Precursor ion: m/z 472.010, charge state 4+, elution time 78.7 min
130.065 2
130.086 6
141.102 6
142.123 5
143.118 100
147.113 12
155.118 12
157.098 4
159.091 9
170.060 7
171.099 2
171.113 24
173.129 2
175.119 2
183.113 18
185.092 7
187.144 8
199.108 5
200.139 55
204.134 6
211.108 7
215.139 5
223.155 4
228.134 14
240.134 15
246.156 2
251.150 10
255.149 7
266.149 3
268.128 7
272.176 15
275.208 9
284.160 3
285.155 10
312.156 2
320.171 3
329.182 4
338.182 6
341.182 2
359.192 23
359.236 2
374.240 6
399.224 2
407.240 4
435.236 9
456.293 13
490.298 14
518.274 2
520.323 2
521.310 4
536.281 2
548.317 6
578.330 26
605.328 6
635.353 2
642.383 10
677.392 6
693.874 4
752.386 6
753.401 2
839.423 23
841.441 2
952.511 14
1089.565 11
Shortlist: {"GLNITPSIHLSFDSQKK": "secure"}
Modified residues: none | Explained intensity: 66% | Bonds covered: 10 of 16 | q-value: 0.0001 | Source protein: Chaperone protein HtpG (htpG, A0AAW9K7R7) | Position in protein: 57-73
Ion assignments: 130.09 = y1-NH3; 143.12 = a2; 147.11 = y1; 157.10 = int. PS-CO; 171.11 = b2; 185.09 = int. PS; 187.14 = int. IT-CO; 199.11 = int. TP; 200.14 = int. LN-CO; 215.14 = int. IT; 223.16 = int. IH-CO; 228.13 = int. LN; 251.15 = int. IH; 268.13 = b3-NH3; 275.21 = y2; 285.16 = b3; 320.17 = int. SIH-H2O; 329.18 = int. NIT; 338.18 = int. SIH; 399.22 = int. ITPS; 435.24 = int. PSIH; 490.30 = y4; 536.28 = y9-H2O^2+; 548.32 = int. PSIHL; 578.33 = b6-H2O; 605.33 = y5; 635.35 = int. PSIHLS; 693.87 = y12^2+; 839.42 = y7; 952.51 = y8; 1089.57 = y9

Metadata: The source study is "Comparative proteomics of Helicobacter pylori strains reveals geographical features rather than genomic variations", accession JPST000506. Conditions of this sample: organism: Helicobacter pylori. Proteolysis: trypsin.